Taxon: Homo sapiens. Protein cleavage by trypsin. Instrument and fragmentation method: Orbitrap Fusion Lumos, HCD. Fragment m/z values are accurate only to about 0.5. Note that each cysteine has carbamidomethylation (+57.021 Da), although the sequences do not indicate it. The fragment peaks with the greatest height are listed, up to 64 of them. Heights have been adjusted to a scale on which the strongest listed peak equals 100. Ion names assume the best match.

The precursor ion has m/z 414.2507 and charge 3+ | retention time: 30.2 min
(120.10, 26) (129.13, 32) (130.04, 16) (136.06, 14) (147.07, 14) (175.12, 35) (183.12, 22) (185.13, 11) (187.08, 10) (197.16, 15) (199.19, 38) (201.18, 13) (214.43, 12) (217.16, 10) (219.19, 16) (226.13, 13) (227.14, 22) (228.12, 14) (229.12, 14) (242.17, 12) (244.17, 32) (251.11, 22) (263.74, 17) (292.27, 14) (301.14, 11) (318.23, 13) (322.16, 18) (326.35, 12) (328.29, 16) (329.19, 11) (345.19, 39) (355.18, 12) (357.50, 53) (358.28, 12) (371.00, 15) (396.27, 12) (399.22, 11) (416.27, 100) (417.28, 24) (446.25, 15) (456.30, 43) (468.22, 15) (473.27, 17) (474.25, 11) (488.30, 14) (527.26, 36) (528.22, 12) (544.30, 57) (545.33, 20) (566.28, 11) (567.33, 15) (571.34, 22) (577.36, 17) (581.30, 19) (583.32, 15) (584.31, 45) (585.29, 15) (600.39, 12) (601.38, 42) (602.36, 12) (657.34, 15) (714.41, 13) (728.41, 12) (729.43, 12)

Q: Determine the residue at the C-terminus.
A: Arginine, R.

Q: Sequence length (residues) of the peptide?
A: Residue count: 11.

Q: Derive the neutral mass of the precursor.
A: That works out to 1239.730 Da: (m/z − 1.00728) × 3.

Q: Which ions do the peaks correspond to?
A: 175.12: y1; 345.19: y3; 416.27: y4; 544.30: y5; 657.34: y6; 244.17: b2; 456.30: b4; 584.31: b5; 399.22: y4-NH3; 226.13: b2-H2O; 227.14: b2-NH3; 566.28: b5-H2O; 417.28: y4 13C; 545.33: y5 13C; 585.29: b5 13C

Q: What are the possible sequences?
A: KDIVQIQAGLR
Certainty: 99%